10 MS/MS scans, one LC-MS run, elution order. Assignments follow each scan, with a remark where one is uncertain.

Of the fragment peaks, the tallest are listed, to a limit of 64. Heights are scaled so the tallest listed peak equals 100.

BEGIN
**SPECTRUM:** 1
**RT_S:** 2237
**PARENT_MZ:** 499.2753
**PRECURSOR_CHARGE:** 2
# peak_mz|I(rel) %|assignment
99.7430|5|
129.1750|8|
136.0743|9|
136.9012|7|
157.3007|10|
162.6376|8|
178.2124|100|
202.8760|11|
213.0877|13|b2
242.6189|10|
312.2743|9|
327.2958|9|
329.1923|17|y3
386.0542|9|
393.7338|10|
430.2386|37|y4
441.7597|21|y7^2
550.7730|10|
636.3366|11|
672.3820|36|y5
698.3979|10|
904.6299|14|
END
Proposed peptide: DPLK(gg)TPGR
Confidence: firm
Not ruled out: -
Intensity explained: 33%
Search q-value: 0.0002
Source protein: Aladin (AAAS, Q9NRG9)
Precursor neutral mass: 996.536 Da

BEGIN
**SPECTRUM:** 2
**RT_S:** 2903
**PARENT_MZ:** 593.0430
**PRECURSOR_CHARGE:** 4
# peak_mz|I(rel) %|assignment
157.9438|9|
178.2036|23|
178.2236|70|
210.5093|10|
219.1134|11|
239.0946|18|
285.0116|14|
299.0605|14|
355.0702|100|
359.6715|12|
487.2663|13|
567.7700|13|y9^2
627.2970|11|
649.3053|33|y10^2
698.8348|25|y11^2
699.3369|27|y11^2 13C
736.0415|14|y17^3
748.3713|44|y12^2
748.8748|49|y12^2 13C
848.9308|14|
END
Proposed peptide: YMK(gg)HTVVVYC(cam)DRDTQLAR
Confidence: good
Not ruled out: -
Intensity explained: 39%
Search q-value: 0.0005
Source protein: Dephospho-CoA kinase domain-containing protein (DCAKD, Q8WVC6)
Precursor neutral mass: 2368.143 Da

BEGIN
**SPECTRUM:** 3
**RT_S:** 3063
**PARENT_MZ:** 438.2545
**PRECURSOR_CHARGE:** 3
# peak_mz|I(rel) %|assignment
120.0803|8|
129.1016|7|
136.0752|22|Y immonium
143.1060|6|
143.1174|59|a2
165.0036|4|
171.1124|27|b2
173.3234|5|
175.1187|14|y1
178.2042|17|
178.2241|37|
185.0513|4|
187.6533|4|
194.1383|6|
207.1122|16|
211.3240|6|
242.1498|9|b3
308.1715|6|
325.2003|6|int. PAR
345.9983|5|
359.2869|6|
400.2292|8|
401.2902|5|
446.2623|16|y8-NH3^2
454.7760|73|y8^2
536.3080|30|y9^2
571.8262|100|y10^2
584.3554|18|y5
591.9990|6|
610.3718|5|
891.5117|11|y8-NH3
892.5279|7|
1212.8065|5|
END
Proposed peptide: GLAYPARPAQLR
Confidence: good
Not ruled out: -
Intensity explained: 69%
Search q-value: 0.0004
Source protein: LEM domain-containing protein 2 (LEMD2, Q8NC56)
Precursor neutral mass: 1311.742 Da

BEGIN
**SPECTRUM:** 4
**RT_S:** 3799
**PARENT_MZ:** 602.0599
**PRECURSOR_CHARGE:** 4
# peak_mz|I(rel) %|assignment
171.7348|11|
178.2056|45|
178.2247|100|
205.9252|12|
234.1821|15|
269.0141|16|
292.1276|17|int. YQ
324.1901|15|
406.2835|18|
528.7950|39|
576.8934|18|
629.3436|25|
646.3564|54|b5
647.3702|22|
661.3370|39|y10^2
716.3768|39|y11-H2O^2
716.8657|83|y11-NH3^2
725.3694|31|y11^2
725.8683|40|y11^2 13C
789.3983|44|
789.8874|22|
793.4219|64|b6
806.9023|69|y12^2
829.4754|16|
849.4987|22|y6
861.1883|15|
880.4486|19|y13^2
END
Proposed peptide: KFLQEFYQDDELGKK(gg)QFK
Confidence: tentative
Not ruled out: KFLQEFYQDDELGK(gg)KQFK (tentative)
Source protein: DNA replication licensing factor MCM7 (MCM7, P33993)
Precursor neutral mass: 2404.210 Da

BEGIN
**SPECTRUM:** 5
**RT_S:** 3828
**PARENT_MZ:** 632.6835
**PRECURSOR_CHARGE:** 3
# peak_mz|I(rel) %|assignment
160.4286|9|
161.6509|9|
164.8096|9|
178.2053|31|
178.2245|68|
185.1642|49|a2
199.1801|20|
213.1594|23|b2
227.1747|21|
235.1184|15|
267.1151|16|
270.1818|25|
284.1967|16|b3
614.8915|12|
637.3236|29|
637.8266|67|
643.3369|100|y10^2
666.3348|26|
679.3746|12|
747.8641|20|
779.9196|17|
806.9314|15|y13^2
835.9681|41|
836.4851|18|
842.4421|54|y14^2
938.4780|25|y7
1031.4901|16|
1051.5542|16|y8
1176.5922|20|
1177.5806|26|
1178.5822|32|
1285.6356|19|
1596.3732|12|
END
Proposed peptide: LVAIVDPHIK(gg)VDSGYR
Confidence: good
Not ruled out: -
Intensity explained: 34%
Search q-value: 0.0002
Source protein: Neutral alpha-glucosidase AB (GANAB, Q14697)
Precursor neutral mass: 1895.029 Da

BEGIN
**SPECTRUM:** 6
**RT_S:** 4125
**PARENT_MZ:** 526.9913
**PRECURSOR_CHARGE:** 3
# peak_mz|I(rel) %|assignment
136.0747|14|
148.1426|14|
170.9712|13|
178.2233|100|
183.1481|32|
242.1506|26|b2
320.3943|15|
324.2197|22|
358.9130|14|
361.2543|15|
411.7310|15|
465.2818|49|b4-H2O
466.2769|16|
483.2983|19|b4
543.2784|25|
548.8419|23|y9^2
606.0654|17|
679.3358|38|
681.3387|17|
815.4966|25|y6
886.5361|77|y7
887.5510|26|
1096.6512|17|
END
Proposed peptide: QLIQPIAEK(gg)IIAK
Confidence: tentative
Not ruled out: QLIQPIAEKIIAK(gg) (tentative)
Source protein: Nucleoredoxin (NXN, Q6DKJ4)
Precursor neutral mass: 1577.952 Da

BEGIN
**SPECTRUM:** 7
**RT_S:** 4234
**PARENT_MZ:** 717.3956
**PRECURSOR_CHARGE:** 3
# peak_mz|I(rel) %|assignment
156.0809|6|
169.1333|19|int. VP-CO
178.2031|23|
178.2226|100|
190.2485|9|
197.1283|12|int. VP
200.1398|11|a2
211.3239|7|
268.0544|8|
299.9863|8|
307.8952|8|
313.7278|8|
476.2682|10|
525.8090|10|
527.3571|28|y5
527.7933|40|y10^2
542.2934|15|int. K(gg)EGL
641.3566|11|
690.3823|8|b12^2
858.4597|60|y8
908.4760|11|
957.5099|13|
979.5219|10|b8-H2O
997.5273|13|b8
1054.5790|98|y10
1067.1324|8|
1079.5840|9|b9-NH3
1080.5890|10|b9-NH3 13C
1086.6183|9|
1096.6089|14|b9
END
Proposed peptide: QVEVK(gg)EGLVPVSEDPVAIK
Confidence: good
Not ruled out: -
Intensity explained: 58%
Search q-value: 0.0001
Source protein: Ubiquitin carboxyl-terminal hydrolase 10 (USP10, Q14694)
Precursor neutral mass: 2149.165 Da

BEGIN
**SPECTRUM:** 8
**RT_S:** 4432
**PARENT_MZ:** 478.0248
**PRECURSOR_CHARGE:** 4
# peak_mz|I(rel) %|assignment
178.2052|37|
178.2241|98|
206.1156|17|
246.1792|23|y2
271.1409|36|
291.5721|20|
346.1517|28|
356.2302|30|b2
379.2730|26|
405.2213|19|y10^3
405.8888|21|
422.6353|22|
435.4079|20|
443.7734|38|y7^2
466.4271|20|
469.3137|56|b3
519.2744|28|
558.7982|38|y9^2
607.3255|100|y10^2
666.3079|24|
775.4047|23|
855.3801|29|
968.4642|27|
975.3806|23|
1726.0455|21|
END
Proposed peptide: LK(gg)LLNPDDLREEIVK
Confidence: good
Not ruled out: -
Intensity explained: 37%
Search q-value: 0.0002
Source protein: Ankyrin repeat and LEM domain-containing protein 2 (ANKLE2, Q86XL3)
Precursor neutral mass: 1908.070 Da

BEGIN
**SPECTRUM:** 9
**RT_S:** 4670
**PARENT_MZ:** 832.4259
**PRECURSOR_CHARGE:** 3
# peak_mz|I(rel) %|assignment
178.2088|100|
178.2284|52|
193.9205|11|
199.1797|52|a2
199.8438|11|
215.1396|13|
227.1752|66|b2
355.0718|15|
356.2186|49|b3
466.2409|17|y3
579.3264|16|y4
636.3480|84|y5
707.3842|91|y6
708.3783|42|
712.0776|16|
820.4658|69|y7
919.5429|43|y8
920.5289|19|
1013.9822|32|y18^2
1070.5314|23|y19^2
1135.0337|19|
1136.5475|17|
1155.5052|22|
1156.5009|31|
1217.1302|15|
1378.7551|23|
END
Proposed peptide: ILELSGSSSEDSEK(gg)VIAGLYQR
Confidence: good
Not ruled out: -
Intensity explained: 57%
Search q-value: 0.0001
Source protein: DNA-dependent protein kinase catalytic subunit (PRKDC, P78527)
Precursor neutral mass: 2494.256 Da

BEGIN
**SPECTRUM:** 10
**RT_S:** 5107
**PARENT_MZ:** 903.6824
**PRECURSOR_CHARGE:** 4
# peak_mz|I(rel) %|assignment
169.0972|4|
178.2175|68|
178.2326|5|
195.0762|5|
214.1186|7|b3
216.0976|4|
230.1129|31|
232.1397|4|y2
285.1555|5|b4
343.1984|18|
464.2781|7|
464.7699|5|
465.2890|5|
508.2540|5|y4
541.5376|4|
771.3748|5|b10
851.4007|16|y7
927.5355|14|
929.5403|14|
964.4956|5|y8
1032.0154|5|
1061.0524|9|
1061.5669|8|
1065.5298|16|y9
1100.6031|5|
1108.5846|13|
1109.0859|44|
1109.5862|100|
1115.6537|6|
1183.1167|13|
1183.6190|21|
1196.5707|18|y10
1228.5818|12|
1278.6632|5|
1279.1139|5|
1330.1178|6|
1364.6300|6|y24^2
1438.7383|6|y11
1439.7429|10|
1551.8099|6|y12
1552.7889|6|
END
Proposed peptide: AAAASAAEAGIATTGTEDSDDALLK(gg)MTISQQEFGR
Confidence: good
Not ruled out: -
Intensity explained: 18%
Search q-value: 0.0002
Source protein: 26S proteasome non-ATPase regulatory subunit 4 (PSMD4, P55036)
Precursor neutral mass: 3610.700 Da

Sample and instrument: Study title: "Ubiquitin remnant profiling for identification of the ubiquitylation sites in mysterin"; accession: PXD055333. This sample is of Homo sapiens origin. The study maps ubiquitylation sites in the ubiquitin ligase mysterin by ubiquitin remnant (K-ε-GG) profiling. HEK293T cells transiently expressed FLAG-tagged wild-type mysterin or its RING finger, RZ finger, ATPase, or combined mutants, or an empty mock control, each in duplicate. Enzyme: trypsin. Measured on Orbitrap Fusion Lumos (HCD).